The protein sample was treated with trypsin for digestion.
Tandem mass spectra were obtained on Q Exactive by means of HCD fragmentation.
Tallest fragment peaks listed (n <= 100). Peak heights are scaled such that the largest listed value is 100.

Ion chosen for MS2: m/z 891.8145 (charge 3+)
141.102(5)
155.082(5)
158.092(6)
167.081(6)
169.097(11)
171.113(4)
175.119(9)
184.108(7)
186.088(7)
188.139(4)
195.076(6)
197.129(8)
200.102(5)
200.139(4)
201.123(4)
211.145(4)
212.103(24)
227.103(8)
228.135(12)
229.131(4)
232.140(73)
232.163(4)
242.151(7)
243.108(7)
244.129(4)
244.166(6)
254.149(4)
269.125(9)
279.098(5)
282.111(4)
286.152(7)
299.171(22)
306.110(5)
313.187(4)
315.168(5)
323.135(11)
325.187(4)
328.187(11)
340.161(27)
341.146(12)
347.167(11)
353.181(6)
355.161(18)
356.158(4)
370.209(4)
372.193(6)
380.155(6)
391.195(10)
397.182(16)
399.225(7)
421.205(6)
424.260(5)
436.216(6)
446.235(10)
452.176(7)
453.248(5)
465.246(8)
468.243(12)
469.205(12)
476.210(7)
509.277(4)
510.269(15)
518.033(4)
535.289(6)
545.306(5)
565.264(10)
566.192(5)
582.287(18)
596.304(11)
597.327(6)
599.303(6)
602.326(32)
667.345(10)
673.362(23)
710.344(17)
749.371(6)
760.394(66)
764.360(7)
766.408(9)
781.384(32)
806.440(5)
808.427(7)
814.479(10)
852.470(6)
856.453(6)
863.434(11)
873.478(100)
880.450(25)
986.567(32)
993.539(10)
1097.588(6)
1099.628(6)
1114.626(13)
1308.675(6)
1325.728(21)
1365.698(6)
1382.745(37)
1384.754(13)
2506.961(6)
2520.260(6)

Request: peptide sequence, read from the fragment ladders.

Precursor (3+) at m/z 891.8145: neutral mass 2672.422 Da.

y series from the C-terminal end, starting value H2O + H+ (19.018):
y1 175.119: +156.101 = R
y2 232.140: +57.021 = G
y3 347.167: +115.027 = D
y4 446.235: +99.068 = V
y5 545.306: +99.071 = V
y6 602.326: +57.020 = G
y7 673.362: +71.036 = A
y8 760.394: +87.032 = S
y9 873.478: +113.084 = L/I
y10 986.567: +113.089 = L/I
y11 1114.626: +128.059 = Q
y13 1325.728: +211.102 = tentatively N + P, order unknown
y14 1382.745: +57.017 = G
Going from the last y ion to the whole peptide (MH+): 1290.68 = an open gap

b series | from N-terminus | start H+ (1.007):
b2 212.103: +211.096 = tentatively N + P, order unknown
b3 341.146: +129.043 = E
b4 469.205: +128.059 = Q
b5 582.287: +113.082 = L/I
b6 710.344: +128.057 = Q
b7 781.384: +71.040 = A
b8 880.450: +99.066 = V
b9 993.539: +113.089 = L/I

Joining the ladders at b 993.539 and y 1382.745: 298.15 = an open gap

Partial sequence: [211.096 Da]EQLQAVL[298.15 Da]G[211.102 Da]QLLSAGVVDGR. Leu and Ile weigh the same, so both are written L.

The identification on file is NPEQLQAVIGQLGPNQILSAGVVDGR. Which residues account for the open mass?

NP weighs 211.096, for the gap of 211.096.
GQL weighs 298.164, for the gap of 298.15.
PN weighs 211.096, for the gap of 211.102.
The peptide's calculated mass is 2672.425 Da.

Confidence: near certain, 99%
Annotated peaks: GP internal (155.082); y1-NH3 (158.092); AV internal (171.113); y1 (175.119); a2 (184.108); GQ internal (186.088); b2-NH3 (195.076); QA internal (200.102); LS internal (201.123); b2 (212.103); PE internal (227.103); AGV internal (228.135); y2 (232.140); QL internal (242.151); NQ internal (243.108); GPN internal (269.125); QAV internal (299.171); LQA internal (313.187); SAGV internal (315.168); b3-H2O (323.135); PNQ internal (340.161); b3 (341.146); y3 (347.167); PEQ internal (355.161); QLQ internal (370.209); y8-NH3++ (372.193); GPNQ internal (397.182); y4 (446.235); b4-NH3 (452.176); PNQI internal (453.248); PEQL internal (468.243); b4 (469.205); y5 (545.306); b5-NH3 (565.264); b5 (582.287); PEQLQ internal (596.304); y6 (602.326); PEQLQA internal (667.345); y7 (673.362); b6 (710.344); y8 (760.394); b7-NH3 (764.360); b7 (781.384); y9-NH3 (856.453); b8-NH3 (863.434); y9 (873.478); b8 (880.450); y10 (986.567); b9 (993.539); y11-NH3 (1097.588); y11 (1114.626); y13-NH3 (1308.675); y13 (1325.728); y14-NH3 (1365.698); y14 (1382.745)